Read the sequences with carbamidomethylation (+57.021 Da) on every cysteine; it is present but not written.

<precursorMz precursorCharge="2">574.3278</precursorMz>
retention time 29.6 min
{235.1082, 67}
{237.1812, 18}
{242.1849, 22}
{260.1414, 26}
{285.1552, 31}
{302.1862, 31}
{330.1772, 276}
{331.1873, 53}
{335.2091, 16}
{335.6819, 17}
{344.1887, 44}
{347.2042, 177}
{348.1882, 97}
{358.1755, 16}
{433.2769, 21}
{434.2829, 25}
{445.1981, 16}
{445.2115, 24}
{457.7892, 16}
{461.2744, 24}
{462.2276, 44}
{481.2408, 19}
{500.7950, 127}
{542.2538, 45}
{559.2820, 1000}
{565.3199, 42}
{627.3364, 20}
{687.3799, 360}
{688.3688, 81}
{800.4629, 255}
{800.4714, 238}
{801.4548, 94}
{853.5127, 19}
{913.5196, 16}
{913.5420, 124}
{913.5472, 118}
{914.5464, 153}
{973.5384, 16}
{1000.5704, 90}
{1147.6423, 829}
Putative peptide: FSIIKPDATR
Match probability: 99%
Alternatives: nothing close
Molecular formula: C52H86N14O15; Calculated monoisotopic mass: 1146.6397 Da; Share of listed intensity explained: 80%; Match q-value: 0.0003; Protein match: Nucleoside diphosphate kinase (ndk, B8GW43); Location: 6-15; Termini: one end was not made by the enzyme
Fragment annotation: b2 at 235.1082, internal IK at 242.1849, b3-18 at 330.1772, y6-17(2+) at 335.6819, y6(2+) at 344.1887, y3 at 347.2042, b3 at 348.1882, y4-17 at 445.1981, b4 at 461.2744, y4 at 462.2276, y9(2+) at 500.7950, y5-17 at 542.2538, y5 at 559.2820, parent-18(2+) at 565.3199, y6 at 687.3799, y7 at 800.4629, b7 at 801.4548, y8 at 913.5472, b9 at 973.5384, y9 at 1000.5704, parent at 1147.6423

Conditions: The sample originates from Caulobacter vibrioides NA1000. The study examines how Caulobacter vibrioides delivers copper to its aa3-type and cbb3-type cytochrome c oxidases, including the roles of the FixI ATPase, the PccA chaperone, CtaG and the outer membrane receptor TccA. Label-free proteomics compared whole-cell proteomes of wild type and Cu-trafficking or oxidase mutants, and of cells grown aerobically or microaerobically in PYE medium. Conditions of this sample: strain: NA1000; material: whole cells. The sample was digested using trypsin. The spectra were recorded on timsTOF Pro.